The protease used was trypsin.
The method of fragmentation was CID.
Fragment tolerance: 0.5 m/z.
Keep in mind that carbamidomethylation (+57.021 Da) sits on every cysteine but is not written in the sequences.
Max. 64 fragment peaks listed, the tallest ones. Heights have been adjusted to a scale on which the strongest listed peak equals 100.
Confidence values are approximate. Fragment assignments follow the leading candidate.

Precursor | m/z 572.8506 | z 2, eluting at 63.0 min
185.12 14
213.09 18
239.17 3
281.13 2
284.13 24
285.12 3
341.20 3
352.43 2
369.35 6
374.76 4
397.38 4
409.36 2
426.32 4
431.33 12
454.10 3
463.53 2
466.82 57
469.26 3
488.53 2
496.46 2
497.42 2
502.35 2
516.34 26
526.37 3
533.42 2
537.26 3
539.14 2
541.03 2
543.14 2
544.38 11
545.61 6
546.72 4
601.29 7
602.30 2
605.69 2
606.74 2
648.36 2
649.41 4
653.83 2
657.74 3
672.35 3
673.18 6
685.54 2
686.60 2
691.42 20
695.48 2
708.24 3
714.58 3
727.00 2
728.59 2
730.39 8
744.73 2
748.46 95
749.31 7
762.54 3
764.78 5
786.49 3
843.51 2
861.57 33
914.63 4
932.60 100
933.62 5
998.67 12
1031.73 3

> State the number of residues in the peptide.
Length: 10 residues.

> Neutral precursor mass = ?
The expression (m/z − 1.00728) × 2 evaluates to 1143.687 Da.

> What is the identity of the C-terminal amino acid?
That is lysine (K).

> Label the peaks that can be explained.
185.12 a2; 213.09 b2; 284.13 y2; 369.35 a4; 374.76 y6++; 397.38 b4; 426.32 a5; 431.33 y3 or y7++; 466.82 y8++; 516.34 y9++; 526.37 y4-H2O; 544.38 y4; 691.42 y5; 714.58 b7; 748.46 y6; 749.31 y6 M+1; 861.57 y7; 932.60 y8; 933.62 y8 M+1; 998.67 b9; 1031.73 y9

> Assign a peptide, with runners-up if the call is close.
#1 IVALGFIFHK | 99%